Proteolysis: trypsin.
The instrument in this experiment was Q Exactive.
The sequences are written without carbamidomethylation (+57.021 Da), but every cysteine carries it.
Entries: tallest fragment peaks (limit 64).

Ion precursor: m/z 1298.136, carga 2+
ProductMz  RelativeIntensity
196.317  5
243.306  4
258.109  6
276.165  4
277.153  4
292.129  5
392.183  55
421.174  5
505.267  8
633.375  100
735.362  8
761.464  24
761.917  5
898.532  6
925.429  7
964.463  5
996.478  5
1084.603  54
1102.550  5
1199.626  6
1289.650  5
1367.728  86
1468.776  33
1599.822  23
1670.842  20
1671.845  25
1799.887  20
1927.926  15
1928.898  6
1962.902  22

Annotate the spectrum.
- y2 +TR, 276.165
- y5 +PIF, 633.375
- y6 +K, 761.464
- y7 +H, 898.532
- y8 +W, 1084.603
- y9 +D, 1199.626
- y11 +PA, 1367.728
- y12 +T, 1468.776
- y13 +M, 1599.822
- y14 +A, 1670.842
- y15 +E, 1799.887
- y16 +Q, 1927.926
- y16++, 964.463
- y18++ +LY, 1102.550
- b2 +LY, 277.153
- b3 +D, 392.183
- b4 +L, 505.267
- b7 +YQE, 925.429
- b8 +A, 996.478
- b16, 1962.902
- prec-NH3++, 1289.650
- QE internal, 258.109
- YQ internal, 292.129
- YQE internal, 421.174
- y14 13C, 1671.845

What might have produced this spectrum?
{"LYDLYQEAMTPADWHKPIFTR": "99%"}

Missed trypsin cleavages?
Missed cleavages: none.

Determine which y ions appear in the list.
y2, y5, y6, y7, y8, y9, y11, y12, y13, y14, y15, y16 and y18.